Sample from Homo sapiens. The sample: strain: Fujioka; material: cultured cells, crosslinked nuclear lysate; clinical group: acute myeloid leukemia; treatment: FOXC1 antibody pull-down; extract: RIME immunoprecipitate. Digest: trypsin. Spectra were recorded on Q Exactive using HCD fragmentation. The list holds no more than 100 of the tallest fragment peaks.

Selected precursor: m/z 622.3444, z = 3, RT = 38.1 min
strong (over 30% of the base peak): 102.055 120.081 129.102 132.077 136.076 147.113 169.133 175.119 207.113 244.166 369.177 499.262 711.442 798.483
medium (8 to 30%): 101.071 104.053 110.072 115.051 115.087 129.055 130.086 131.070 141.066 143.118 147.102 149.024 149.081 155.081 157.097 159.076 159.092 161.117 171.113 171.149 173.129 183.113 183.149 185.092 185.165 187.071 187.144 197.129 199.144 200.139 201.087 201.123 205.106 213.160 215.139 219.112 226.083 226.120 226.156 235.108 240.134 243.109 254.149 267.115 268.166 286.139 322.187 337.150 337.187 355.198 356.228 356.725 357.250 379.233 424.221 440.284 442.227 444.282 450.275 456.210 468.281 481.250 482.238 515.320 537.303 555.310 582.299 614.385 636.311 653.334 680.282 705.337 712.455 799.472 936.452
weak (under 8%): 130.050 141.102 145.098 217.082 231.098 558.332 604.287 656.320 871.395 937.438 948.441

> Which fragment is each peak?
ion	m/z
y1 +K	147.113
y2 +P	244.166
y3 +L	357.250
y4 +S	444.282
y5 +A	515.320
y6 +V	614.385
y7 +P	711.442
y7++	356.228
b2 +NQ	243.109
b4 +KQ	499.262
b6 +PG	653.334
y1-H2O	129.102
y1-NH3	130.086
y2-H2O	226.156
b2-NH3	226.083
b4-H2O	481.250
b4-NH3	482.238
b6-NH3	636.311
b9-H2O	936.452
b9-NH3	937.438
int PGV	254.149
int PVA	268.166
int SPVA	355.198
int PGVD	369.177
int PGVDS	456.210
int PVASL	468.281
Q immonium	101.071

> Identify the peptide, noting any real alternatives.
NQKQPGVDSLSPVASLPK (prob. 99%)

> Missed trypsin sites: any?
1, after K3.